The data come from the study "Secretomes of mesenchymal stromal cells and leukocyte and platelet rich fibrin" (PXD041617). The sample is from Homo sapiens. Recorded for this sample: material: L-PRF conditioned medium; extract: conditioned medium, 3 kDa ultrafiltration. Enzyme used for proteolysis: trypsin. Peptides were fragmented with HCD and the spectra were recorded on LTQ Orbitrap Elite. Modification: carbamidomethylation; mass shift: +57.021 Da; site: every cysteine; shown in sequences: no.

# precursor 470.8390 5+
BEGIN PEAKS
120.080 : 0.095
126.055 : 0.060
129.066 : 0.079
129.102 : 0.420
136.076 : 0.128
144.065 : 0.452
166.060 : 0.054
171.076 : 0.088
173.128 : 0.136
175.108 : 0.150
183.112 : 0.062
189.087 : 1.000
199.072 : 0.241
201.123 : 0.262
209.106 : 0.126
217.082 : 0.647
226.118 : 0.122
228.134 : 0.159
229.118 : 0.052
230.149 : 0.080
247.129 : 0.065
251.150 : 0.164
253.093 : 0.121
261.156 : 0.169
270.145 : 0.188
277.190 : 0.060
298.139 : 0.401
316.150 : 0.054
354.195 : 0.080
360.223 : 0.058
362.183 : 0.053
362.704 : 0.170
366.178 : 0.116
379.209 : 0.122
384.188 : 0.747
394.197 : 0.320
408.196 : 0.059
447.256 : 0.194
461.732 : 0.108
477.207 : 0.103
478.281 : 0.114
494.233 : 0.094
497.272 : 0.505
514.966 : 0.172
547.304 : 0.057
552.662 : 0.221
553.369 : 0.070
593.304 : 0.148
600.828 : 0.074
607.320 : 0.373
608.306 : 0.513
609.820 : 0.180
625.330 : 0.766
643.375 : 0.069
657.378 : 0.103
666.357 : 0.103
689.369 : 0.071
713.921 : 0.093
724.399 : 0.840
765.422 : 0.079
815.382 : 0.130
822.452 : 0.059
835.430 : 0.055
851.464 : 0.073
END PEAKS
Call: AHYGGFT(-18.01)VQNEANKYQISVNK
Est. probability: 35%
Other possibilities: other - 65%
Labelled peaks: 261.156 y_2 | 360.223 y_3 | 447.256 y_4 | 851.464 y_7 | 547.304 y_9^2 | 209.106 b_2 | 815.382 b_8 | 408.196 b_8^2 | 129.102 y_1-H2O | 120.080 immonium F | 136.076 immonium Y